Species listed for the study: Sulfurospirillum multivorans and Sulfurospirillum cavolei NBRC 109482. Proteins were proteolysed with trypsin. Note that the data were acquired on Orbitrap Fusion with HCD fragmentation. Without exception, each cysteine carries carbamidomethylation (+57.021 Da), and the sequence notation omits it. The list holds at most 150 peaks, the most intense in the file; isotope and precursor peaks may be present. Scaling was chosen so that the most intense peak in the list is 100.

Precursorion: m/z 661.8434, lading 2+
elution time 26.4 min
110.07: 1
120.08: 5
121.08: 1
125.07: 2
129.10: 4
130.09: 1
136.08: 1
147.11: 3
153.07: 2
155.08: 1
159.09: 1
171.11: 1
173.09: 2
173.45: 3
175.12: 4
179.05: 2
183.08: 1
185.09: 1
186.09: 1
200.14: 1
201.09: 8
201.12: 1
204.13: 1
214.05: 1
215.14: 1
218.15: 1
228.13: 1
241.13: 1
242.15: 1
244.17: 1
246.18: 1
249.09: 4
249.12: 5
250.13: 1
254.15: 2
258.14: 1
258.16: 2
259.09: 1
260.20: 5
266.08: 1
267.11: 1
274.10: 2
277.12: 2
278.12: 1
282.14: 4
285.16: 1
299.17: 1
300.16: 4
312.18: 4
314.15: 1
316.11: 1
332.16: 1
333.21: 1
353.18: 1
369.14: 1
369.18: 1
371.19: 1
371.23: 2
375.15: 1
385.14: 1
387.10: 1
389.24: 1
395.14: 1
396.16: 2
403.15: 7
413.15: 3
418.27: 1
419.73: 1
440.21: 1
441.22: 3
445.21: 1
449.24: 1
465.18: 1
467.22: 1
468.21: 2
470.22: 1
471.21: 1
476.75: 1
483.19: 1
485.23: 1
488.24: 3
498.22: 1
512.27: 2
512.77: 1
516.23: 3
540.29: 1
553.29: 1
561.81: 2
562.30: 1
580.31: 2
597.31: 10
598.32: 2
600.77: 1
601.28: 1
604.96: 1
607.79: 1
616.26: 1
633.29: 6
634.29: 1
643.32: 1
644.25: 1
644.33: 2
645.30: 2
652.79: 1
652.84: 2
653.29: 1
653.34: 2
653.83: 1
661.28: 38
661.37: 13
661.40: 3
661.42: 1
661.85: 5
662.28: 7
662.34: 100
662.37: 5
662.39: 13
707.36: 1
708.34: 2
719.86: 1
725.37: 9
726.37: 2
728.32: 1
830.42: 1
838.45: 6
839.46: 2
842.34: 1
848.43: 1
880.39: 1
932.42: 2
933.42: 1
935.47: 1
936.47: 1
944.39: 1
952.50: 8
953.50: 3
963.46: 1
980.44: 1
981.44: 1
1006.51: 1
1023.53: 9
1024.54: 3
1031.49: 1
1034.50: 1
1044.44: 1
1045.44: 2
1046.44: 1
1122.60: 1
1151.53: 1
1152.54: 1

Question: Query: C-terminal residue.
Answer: Arginine, R.

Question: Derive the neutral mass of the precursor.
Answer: From (m/z − 1.00728) × 2 we get 1321.672 Da.

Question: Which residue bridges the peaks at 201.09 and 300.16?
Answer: The gap amounts to 99.07; the matching residue is valine (V) at residue mass 99.07.

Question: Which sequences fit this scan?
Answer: EAVANLQGVEHR
ID confidence: confident

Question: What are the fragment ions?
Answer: 597.31 y5, 725.37 y6, 1023.53 y9, 201.09 b2, 952.50 y8, 838.45 y7, 661.85 prec++, 300.16 b3, 282.14 b3-H2O, 175.12 y1, 312.18 y2, 1024.54 y9 iso1, 441.22 y3, 953.50 y8 iso1, 652.84 prec-H2O++, 512.27 y9++, 726.37 y6 iso1, 708.34 y6-NH3, 598.32 y5 iso1, 653.34 prec-H2O++ iso1, 173.09 a2, 839.46 y7 iso1, 468.21 b5-NH3, 580.31 b6-H2O, 561.81 y10++, 183.08 b2-H2O, 285.16 int(VAN), 353.18 b4-H2O, 1122.60 y10, 186.09 int(AN), 512.77 y9++ iso1, 476.75 y8++, 467.22 b5-H2O, 562.30 y10++ iso1, 485.23 b5, 1006.51 y9-NH3, 371.19 b4, 110.07 imm. H, 171.11 int(AV), 200.14 int(NL-CO), 935.47 y8-NH3, 540.29 y4, 299.17 int(ANL), 242.15 int(LQ), 707.36 y6-H2O, 267.11 int(EH), 553.29 y10-NH3++, 419.73 y7++, 936.47 y8-NH3 iso1, 228.13 int(NL)

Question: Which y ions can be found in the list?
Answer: y1, y2, y3, y4, y5, y6, y7, y8, y9 and y10.